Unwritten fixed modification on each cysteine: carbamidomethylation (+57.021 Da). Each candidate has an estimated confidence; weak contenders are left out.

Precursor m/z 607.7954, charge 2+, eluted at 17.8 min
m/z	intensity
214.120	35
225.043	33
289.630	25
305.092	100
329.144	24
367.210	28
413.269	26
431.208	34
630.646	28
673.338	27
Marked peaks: 214.120 [b3], 329.144 [internal VND], 367.210 [y3-CH4SO], 431.208 [y3], 673.338 [y5]
Sequence: GGVNDVLEHM[Oxidation]K
Estimated confidence: high
Modified residues: oxidation on M10 | Precursor mass error: +0.1 ppm | Share of listed intensity explained: 41% | Backbone bonds with an ion: 3 of 10 | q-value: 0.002 | Protein match: Glucose-6-phosphate isomerase (SMACR_00816, A0A8S9A3C7) | Residues: 132-142 | Order not fixed by the main ion series: G1-V3, N4-V6, L7-E8, H9-K11

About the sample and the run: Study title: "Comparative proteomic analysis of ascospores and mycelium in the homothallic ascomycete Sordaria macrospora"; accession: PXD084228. Material from Sordaria macrospora was analysed. The protease used was trypsin. The peptide ions were fragmented by HCD; the mass spectrometer was Q Exactive HF.